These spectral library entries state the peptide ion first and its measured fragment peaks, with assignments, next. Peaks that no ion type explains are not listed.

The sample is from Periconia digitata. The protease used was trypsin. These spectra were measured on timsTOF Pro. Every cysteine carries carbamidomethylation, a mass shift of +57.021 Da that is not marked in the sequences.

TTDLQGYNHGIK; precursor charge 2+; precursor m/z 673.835
317.2130 20 y3
318.1220 25 b3
431.2090 26 b4
450.2260 12 y8-17^2
454.2730 21 y4
458.7260 17 y8^2
515.2700 29 y9^2
568.3120 21 y5
572.7880 18 y10^2
665.3140 21 parent-17^2
731.3710 47 y6
788.3990 273 y7
899.4310 71 y8-17
916.4600 161 y8
1012.5090 11 y9-17
1029.5500 43 y9
1087.4740 20 b10
1144.5730 82 y10
1228.5870 30 y11-17
1245.6219 56 y11
1346.6580 999 parent
Assignment confidence: 0.99

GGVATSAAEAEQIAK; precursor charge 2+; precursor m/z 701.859
285.1550 77 b4
386.1940 55 y7-17^2
455.2200 96 b6-18
473.2280 106 b6
526.2690 29 b7-18
544.2700 35 b7
588.3270 225 y5
597.2860 132 b8-18
615.3060 52 b8
659.3700 146 y6
693.3500 203 parent-17^2
726.3220 54 b9-18
788.4050 460 y7
797.3760 29 b10-18
859.4440 999 y8
930.4810 635 y9
1017.5100 805 y10
1054.4600 43 b12-18
1118.5580 436 y11
1171.6080 44 y12-18
1172.5880 68 y12-17
1185.5740 44 b13
1189.6100 88 y12
1402.7010 179 parent
Assignment confidence: 0.99

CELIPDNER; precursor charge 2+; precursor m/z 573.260
290.0770 67 b2
403.1630 107 b3
488.2500 43 a4
516.2380 66 b4
630.2790 999 y5
743.3640 39 y6
856.4600 318 y7
985.4810 69 y8
Assignment confidence: 0.95